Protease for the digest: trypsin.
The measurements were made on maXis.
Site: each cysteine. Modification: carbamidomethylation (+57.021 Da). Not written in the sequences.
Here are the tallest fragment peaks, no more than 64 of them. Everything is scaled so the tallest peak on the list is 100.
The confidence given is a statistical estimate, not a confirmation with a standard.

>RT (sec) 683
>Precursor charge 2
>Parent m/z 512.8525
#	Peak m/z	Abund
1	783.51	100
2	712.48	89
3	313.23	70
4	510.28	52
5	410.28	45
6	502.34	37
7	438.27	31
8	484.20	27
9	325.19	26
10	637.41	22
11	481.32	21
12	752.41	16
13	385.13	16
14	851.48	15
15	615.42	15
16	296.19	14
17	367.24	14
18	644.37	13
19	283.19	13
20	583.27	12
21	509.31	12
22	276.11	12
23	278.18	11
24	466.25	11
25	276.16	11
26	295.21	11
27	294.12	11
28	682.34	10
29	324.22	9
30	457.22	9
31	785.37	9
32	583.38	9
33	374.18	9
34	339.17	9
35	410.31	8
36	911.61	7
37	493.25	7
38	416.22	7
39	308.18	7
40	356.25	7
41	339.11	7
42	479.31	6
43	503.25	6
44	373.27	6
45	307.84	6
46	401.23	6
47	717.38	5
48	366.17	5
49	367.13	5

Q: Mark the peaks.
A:
m/z 502.34: y5
m/z 615.42: y6
m/z 712.48: y7
m/z 783.51: y8
m/z 911.61: y9
m/z 313.23: b3
m/z 410.28: b4
m/z 637.41: b7
m/z 295.21: b3-H2O
m/z 367.24: b8-NH3++
m/z 325.19: PLGG internal
m/z 438.27: PLGGL internal

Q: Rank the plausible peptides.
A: LKAPLGGLKK, probability 99%
Looks chimeric with: VVSCHVVLEPHTR (3+, m/z 511.61): y4 510.28, b5 583.27, b6 682.34, y6 752.41, y7 851.48